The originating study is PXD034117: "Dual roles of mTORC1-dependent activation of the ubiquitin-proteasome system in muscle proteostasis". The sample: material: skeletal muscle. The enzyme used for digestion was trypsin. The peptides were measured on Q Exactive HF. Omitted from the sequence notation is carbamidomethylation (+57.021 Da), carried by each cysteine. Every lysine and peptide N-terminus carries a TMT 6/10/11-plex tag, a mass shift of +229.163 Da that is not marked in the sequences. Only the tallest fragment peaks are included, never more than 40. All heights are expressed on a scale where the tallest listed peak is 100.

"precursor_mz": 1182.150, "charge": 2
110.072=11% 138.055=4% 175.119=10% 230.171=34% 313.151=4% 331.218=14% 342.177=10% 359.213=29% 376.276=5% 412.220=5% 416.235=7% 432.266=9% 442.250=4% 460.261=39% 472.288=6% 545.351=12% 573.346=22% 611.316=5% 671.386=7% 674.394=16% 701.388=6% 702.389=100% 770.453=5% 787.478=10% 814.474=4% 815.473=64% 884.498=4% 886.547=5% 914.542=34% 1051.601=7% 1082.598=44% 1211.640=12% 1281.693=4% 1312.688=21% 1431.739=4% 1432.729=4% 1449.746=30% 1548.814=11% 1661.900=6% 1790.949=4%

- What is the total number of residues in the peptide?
  Residue count: 19.

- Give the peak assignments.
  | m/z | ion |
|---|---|
| 702.389 | b4 |
| 815.473 | b5 |
| 1082.598 | y10 |
| 460.261 | b2 |
| 914.542 | b6 |
| 230.171 | cleaved tag |
| 1449.746 | y13 |
| 359.213 | b1 |
| 573.346 | b3 |
| 1312.688 | y12 |
| 674.394 | a4 |
| 331.218 | a1 |
| 545.351 | a3 |
| 1211.640 | y11 |
| 1548.814 | y14 |
| 110.072 | imm. H |
| 787.478 | a5 |
| 342.177 | y3-NH3 |
| 175.119 | y1 |
| 432.266 | a2 |
| 671.386 | y6 |
| 1051.601 | b7 |
| 1661.900 | y15 |
| 472.288 | y4 |
| 886.547 | a6 |
| 611.316 | PTNVAQ internal |
| 770.453 | y7 |
| 412.220 | PTNV internal |
| 442.250 | b2-H2O |
| 1281.693 | b9 |
| 1432.729 | y13-NH3 |
| 884.498 | y8 |
| 1790.949 | y16 |
| 313.151 | PTN internal |
| 1431.739 | y13-H2O |

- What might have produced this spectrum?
  ETIELVHTEPTNVAQLPSR
Probability: 0.99

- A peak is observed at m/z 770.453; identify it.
  m/z 770.453 is assigned as y7, that is, the last 7 residues (VAQLPSR), charge 1+.